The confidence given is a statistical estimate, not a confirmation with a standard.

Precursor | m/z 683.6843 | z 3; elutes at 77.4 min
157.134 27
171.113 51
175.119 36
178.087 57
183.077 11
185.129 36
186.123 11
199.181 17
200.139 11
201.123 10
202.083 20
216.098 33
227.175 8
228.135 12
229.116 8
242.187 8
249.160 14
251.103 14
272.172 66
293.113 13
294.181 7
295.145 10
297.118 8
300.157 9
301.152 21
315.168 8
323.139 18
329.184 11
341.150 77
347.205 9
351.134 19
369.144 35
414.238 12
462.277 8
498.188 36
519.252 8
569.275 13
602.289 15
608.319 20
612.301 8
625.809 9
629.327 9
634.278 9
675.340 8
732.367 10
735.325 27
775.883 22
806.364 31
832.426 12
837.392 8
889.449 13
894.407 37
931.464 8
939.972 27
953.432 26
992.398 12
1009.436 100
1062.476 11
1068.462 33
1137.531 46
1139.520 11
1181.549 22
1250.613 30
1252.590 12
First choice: AVTNLSNVLKN[+0.9840]GNDNFTAR
Posterior probability: 0.99
Could also be: none
Mods: deamidation on N11
Theoretical neutral mass: 2048.0287 Da
Precursor error: +1.2 ppm
Share of listed intensity explained: 38%
Cleavages seen: 14 of 18
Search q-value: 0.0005
Observed mass: 2048.031 Da
Residues the ladder does not order: A1-V2, N13-D14, N15-F16, T17-A18
Peak labels: 175.119: y1, 347.205: y3, 608.319: y5, 837.392: y7, 894.407: y8, 1009.436: y9, 1137.531: y10, 569.275: y10++, 1250.613: y11, 625.809: y11++, 675.340: y12++, 732.367: y13++, 775.883: y14++, 832.426: y15++, 889.449: y16++, 939.972: y17++, 171.113: b2, 931.464: y17-NH3++, 301.152: internal-SNV, 315.168: internal-VTN, 329.184: internal-TNL, 414.238: internal-LSNV

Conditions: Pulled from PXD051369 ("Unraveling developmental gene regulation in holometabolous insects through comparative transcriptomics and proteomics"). Derived from Bombyx mori. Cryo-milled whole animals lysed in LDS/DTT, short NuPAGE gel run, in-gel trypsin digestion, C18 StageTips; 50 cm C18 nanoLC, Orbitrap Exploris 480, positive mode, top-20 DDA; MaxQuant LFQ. Experimental condition: material: whole animal; time: egg, freshly laid (white); stage: egg. Digestion enzyme: trypsin. Spectra from Orbitrap Exploris 480, fragmentation method HCD.